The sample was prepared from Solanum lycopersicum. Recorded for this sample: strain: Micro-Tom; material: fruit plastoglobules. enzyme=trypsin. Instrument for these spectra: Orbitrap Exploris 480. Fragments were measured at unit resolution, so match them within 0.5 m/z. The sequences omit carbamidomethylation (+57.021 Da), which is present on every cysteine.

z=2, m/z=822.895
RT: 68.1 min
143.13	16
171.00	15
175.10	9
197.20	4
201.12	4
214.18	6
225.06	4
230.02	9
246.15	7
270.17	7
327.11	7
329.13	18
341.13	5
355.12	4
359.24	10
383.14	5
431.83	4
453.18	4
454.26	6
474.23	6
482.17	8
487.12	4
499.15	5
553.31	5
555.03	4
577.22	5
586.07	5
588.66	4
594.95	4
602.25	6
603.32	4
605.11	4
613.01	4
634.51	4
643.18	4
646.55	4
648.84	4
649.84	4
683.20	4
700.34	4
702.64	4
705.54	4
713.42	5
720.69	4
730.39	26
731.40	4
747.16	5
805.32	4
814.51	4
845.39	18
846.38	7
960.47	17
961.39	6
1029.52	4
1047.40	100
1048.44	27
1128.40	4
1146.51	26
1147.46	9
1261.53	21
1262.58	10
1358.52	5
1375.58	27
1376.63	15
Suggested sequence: GLVNDVSDDQQDIAR
Assignment confidence: 99%
Calculated monoisotopic mass: 1643.7751 Da
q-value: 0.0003
Neutral mass: 1643.775 Da
Order not fixed by the main ion series: G1-L2
Peaks accounted for: 143.13 a2; 171.00 b2; 175.10 y1; 246.15 y2; 270.17 b3; 341.13 y3-H2O; 359.24 y3; 474.23 y4; 482.17 b5-NH3; 499.15 b5; 602.25 y5; 713.42 y6-NH3; 730.39 y6; 731.40 y6 M+1; 845.39 y7; 846.38 y7 M+1; 960.47 y8; 961.39 y8 M+1; 1029.52 y9-H2O; 1047.40 y9; 1048.44 y9 M+1; 1146.51 y10; 1147.46 y10 M+1; 1261.53 y11; 1262.58 y11 M+1; 1358.52 y12-NH3; 1375.58 y12; 1376.63 y12 M+1